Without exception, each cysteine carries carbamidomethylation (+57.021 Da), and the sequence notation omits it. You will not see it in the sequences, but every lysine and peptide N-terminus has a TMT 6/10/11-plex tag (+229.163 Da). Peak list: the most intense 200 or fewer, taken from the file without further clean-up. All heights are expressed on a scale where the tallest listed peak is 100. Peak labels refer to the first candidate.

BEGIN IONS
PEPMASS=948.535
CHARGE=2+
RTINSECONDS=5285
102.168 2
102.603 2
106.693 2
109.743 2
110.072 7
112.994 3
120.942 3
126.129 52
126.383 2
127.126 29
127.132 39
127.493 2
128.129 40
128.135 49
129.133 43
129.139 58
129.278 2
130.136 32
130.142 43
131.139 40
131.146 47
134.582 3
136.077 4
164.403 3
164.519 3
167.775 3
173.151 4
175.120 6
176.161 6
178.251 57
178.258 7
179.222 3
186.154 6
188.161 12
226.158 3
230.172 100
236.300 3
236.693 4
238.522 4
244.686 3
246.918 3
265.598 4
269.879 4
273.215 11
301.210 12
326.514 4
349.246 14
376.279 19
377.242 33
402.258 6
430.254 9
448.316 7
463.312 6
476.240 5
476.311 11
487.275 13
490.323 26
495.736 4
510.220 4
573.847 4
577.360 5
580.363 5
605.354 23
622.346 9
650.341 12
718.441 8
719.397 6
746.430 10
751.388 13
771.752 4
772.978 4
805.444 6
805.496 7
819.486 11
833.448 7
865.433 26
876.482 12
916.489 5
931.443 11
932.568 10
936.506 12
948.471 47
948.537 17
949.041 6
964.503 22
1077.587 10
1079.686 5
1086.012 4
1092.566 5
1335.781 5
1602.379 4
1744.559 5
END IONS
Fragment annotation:
- reporter ion, 126.129
- reporter ion, 127.126
- reporter ion, 127.132
- reporter ion, 128.129
- reporter ion, 128.135
- reporter ion, 129.133
- reporter ion, 129.139
- reporter ion, 130.136
- reporter ion, 130.142
- reporter ion, 131.139
- reporter ion, 131.146
- Imm-Y, 136.077
- intact tag, 230.172
- a1, 273.215
- b1, 301.210
- y1, 376.279
- a2, 402.258
- b2, 430.254
- b3, 487.275
- y2, 490.323
- y3, 605.354
- a4, 622.346
- b4, 650.341
- y4, 718.441
- b5, 751.388
- y5, 819.486
- b6, 865.433
- y6, 932.568
- a7, 936.506
- precursor^2+, 948.537
- precursor^2+ iso1, 949.041
- b7, 964.503
- b8, 1077.587
Top candidate: AEGYTNVITLDNK
Match confidence: 99%
Alternatives: n/a
Molecular formula: C78[13C]8H140N18[15N]2O27
Theoretical neutral mass: 1895.0406 Da
Cleavages seen: 12 of 12
Protein match: Rhodanese domain protein (Dhaf_1513, B8FP40)
Stretches of unproven order: none

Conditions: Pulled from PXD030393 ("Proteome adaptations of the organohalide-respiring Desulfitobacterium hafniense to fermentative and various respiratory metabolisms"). Sample from Desulfitobacterium hafniense DCB-2. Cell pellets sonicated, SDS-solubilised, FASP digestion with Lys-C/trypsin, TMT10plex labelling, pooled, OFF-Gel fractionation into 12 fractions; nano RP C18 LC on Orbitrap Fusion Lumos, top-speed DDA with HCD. Sample details: strain: DCB-2; material: cells; extract: OFF-Gel peptide fraction; fraction: 02. The proteins had been digested by trypsin. Peptides were fragmented with HCD and the spectra were recorded on Orbitrap Fusion Lumos.